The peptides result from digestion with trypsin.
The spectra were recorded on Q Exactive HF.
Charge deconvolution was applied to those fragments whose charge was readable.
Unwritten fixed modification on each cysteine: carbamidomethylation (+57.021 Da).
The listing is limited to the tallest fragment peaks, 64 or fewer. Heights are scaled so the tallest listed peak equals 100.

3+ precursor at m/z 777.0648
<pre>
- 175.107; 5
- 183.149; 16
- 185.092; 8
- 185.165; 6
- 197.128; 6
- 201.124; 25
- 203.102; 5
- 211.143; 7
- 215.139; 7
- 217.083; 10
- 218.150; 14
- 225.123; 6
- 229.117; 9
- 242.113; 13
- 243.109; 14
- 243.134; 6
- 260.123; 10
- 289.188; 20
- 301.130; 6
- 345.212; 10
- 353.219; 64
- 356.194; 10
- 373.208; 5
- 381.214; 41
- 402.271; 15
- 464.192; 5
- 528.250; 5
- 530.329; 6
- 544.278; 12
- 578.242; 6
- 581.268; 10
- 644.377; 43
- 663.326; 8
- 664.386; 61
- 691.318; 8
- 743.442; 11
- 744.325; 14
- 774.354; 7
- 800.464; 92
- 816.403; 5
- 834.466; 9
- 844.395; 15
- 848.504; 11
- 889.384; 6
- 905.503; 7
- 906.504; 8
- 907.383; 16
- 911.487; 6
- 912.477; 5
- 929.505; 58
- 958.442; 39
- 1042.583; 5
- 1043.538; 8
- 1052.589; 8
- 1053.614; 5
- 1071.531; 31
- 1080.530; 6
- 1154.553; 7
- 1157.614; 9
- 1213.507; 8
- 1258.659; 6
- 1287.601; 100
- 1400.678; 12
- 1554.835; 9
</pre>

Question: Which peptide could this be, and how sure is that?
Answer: (pyro)-QLGVYYHNITDIEGVNQLAAK
Estimated probability: 0.99

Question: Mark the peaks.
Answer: a2 (197.128), y2-NH3 (201.124), internal IT (215.139), internal TD (217.083), y2 (218.150), b2 (225.123), internal DI (229.117), internal NQ (243.109), internal IE (243.134), y3 (289.188), internal YH (301.130), a4 (353.219), internal NQL (356.194), b4 (381.214), y4 (402.271), internal YYH (464.192), y5 (530.329), b5 (544.278), y6 (644.377), y7 (743.442), y8 (800.464), a7 (816.403), b7 (844.395), y9-H2O (911.487), y9-NH3 (912.477), y9 (929.505), b8 (958.442), y10 (1042.583), a9 (1043.538), b9 (1071.531), b10-H2O (1154.553), y11 (1157.614), y12 (1258.659), b11 (1287.601), b12 (1400.678)